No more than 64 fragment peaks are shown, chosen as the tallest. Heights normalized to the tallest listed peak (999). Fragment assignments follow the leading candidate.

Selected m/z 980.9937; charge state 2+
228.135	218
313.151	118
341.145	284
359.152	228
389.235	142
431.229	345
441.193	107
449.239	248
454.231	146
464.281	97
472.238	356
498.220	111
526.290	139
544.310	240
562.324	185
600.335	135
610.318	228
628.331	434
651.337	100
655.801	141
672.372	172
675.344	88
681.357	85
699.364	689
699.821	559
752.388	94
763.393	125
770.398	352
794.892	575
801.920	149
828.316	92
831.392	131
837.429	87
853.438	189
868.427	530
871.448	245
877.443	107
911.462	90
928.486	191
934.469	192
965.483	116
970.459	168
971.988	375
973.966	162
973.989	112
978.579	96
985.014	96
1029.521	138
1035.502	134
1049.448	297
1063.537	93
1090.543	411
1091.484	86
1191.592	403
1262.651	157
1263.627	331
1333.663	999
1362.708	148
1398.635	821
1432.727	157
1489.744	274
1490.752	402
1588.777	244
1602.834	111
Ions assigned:
internal GVA	228.135
b4-H2O	341.145
b4	359.152
y3	389.235
b5-H2O	454.231
b5	472.238
a7	600.335
b7-H2O	610.318
b7	628.331
y5	651.337
b8-H2O	681.357
b8	699.364
b9-H2O	752.388
b9	770.398
y15^2+	801.920
b10-H2O	853.438
b10	871.448
parent-H2O^2+	971.988
y9	1090.543
y10	1191.592
y12	1333.663
y13	1432.727
y14	1489.744
y14 13C	1490.752
y15	1602.834
Best candidate: N[+0.9840]GSVIGVAATPQDVDFLEK
ID confidence: confident
Mods: deamidation on N1
Explained intensity: 48%
Measured neutral mass: 1959.973 Da
Order not shown by the fragments: N1-V4, P11-V14, D15-F16, L17-K19

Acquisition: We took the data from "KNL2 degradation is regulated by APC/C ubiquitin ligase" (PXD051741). Organism of origin: Arabidopsis thaliana. Experimental condition: extract: IgG bead affinity purification, in-gel tryptic digest. The enzyme used for digestion was trypsin. The measurements were made on maXis.